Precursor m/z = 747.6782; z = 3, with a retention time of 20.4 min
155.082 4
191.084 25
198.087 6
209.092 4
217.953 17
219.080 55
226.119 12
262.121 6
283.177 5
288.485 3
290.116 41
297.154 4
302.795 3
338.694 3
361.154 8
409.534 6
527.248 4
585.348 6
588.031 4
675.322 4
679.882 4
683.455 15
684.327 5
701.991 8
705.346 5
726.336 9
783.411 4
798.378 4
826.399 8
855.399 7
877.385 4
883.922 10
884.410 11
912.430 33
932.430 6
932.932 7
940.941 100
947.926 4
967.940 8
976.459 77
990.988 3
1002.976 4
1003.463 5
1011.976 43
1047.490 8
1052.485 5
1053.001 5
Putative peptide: M[+15.9949]AAAGGGGGGGRYYGGGNEGGRAPK
Match confidence: fairly high
PTMs: oxidation on M1 | Elemental formula: C91H141N33O32S | Calculated monoisotopic mass: 2240.0141 Da | Share of listed intensity explained: 75% | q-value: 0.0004 | Organism: Mus musculus | Precursor neutral mass: 2240.013 Da | Residues the ladder does not order: G10-E19, G20-K25
Peak assignments:
585.348  y6
798.378  y16^2+
883.922  y19^2+
912.430  y20^2+
940.941  y21^2+
976.459  y22^2+
1011.976  y23^2+
1047.490  y24^2+
219.080  b2
290.116  b3
361.154  b4
932.430  y21-NH3^2+
967.940  y22-NH3^2+
1002.976  y23-H2O^2+
1003.463  y23-NH3^2+
155.082  b2-CH4SO
226.119  b3-CH4SO
297.154  b4-CH4SO
191.084  a2
262.121  a3
932.932  y21-NH3^2+ 13C

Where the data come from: Sample from Mus musculus. Sample conditions: strain: NRAS-mutated mouse melanoma cells; material: cultured melanoma cells; medium: HAM F-12 with 10% fetal bovine serum; extract: anti-ARAF immunoprecipitation, on-bead tryptic digest. Proteolysis was carried out with trypsin. Data were collected with HCD fragmentation on Q Exactive HF-X.